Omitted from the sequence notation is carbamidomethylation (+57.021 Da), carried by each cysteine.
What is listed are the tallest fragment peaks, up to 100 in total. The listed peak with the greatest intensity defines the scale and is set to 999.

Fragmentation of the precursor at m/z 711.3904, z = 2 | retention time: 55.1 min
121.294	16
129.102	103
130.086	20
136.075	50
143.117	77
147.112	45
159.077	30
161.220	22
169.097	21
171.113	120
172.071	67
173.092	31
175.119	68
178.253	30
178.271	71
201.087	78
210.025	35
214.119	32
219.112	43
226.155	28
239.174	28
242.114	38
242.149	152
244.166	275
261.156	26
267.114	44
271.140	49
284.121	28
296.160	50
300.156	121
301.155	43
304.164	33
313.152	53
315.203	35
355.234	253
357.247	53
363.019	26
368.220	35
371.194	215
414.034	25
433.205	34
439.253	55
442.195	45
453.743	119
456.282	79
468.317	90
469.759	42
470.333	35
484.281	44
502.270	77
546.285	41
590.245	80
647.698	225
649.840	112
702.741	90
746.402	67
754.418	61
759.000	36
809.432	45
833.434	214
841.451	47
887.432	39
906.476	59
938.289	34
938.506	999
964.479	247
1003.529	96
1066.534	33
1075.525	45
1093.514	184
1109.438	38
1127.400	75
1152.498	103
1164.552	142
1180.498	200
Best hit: GLEALPSPSGQLPR, very strong
Modifications: none | Chemical formula: C62H104N18O20 | Calculated monoisotopic mass: 1420.7674 Da | Error: -0.8 ppm | Explained intensity: 29% | Cleavages seen: 7 of 13 | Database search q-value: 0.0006 | From protein: Reproductive homeobox 8 (Rhox8, Q6VSS7) | Residues whose order the peaks leave open: G1-L2, P8-P13
Fragment ions:
a2	143.12
b2	171.11
y1	175.12
int(PSG)	242.11
b3	300.16
b4	371.19
a5	456.28
y9++	469.76
b5	484.28
y7	754.42
y8	841.45
y9	938.51
Looks chimeric with: TGTAEMSSILEER/2 at m/z 712.34, with b2 159.08, y2 304.16, y3 433.21, y4 546.29, y6 746.40, y7 833.43, y8 964.48, y9 1093.51, y10 1164.55

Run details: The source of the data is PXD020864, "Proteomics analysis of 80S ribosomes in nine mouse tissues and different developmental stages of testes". The origin of the sample is Mus musculus. Sample conditions: material: testis; time: adult; extract: 80S ribosome (monosome) proteins. Peptides were produced with trypsin as the protease. These are HCD spectra acquired on Orbitrap Fusion Lumos.